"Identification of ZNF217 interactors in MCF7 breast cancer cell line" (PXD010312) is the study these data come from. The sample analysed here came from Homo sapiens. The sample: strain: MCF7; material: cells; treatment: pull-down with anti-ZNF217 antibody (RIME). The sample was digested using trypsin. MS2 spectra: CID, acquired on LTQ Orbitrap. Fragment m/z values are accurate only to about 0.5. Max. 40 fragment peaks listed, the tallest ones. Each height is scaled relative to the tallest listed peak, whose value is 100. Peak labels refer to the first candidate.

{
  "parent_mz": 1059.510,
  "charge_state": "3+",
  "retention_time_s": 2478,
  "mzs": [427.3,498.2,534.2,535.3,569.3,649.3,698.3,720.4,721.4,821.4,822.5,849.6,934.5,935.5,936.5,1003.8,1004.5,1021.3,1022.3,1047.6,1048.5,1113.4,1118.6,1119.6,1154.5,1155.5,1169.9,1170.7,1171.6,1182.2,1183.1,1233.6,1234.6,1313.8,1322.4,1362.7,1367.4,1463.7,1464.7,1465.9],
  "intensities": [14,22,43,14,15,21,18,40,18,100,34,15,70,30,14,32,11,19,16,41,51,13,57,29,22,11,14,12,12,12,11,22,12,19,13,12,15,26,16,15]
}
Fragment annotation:
b4-NH3 427.3
b5-NH3 498.2
y5 534.2
y5 M+1 535.3
b6-NH3 569.3
y6 649.3
b7-NH3 698.3
y7 720.4
y7 M+1 721.4
y8 821.4
y8 M+1 822.5
y9 934.5
y9 M+1 935.5
y19 2+ 1003.8
y10 1047.6
y11 1118.6
y11 M+1 1119.6
b11-NH3 1154.5
b11-NH3 M+1 1155.5
b11 1171.6
y22 2+ 1182.2
y12 1233.6
y12 M+1 1234.6
b25 2+ 1322.4
y13 1362.7
y26 2+ 1367.4
y14 1463.7
y14 M+1 1464.7
Candidates, best first:
1. QTDVAAEVKNDGKNQDTEDALLTADSAQTK, probability 90%
Modified residues: none
Molecular formula: C129H214N38O55
Calculated mass: 3175.5117 Da
Explained intensity: 79%
Backbone bonds with an ion: 13 of 29
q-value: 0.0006
From protein: Zinc finger protein 217 (ZNF217, O75362)
Location: 526-555
Observed mass: 3175.508 Da
Residues whose order the peaks leave open: Q1-V4, A5-V8, K9-D11, G12-D16, S26-K30